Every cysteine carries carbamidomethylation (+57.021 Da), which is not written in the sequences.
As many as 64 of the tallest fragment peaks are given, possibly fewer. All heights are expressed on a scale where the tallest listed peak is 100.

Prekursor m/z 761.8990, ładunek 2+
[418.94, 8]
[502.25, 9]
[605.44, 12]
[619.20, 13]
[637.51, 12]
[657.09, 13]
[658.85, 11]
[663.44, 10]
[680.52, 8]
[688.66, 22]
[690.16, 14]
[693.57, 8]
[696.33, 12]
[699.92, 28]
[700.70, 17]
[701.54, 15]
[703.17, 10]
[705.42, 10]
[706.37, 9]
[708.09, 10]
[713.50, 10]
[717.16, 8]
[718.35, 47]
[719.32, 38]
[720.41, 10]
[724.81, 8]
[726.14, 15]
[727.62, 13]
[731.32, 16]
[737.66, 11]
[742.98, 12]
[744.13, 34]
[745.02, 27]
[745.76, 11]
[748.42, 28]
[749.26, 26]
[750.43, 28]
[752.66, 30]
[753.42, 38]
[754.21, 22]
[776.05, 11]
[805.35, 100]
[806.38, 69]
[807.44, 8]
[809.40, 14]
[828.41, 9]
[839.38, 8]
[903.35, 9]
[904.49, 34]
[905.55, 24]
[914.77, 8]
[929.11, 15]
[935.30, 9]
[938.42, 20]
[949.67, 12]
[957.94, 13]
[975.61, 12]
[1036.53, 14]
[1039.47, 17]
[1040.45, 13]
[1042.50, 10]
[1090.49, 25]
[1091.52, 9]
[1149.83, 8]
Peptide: FTALDAVGPYEALR
Assignment confidence: near certain, 99%
Other contenders: nothing close
Modifications: none | Precursor error: +0.5 ppm | Explained intensity: 27% | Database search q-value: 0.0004 | Protein: DJ-1/PfpI domain-containing protein (KP509_02G043300, A0A8T2V574) | Species: Ceratopteris richardii
Annotation:
748.42	y6
805.35	y7
904.49	y8
975.61	y9
1090.49	y10
619.20	b6
718.35	b7
731.32	y6-NH3
905.55	y8 iso1
1091.52	y10 iso1

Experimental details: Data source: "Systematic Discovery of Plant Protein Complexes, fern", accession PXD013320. The sample under study is from Ceratopteris richardii. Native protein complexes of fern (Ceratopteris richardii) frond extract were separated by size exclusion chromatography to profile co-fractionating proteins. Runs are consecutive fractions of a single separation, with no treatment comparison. Frozen fronds powdered, extracted in Tris/NaCl/NP40 buffer, fractionated by SEC (BioSep SEC-s4000), SP3 bead digestion with trypsin, C18 desalting, Orbitrap Fusion data-dependent CID, 75 min gradient. The sample: run type: fraction series; material: frond extract; extract: native extract, size exclusion chromatography. The enzyme used for digestion was trypsin. Instrument: Orbitrap Fusion. MS2 resolution: low (0.5 m/z tolerance).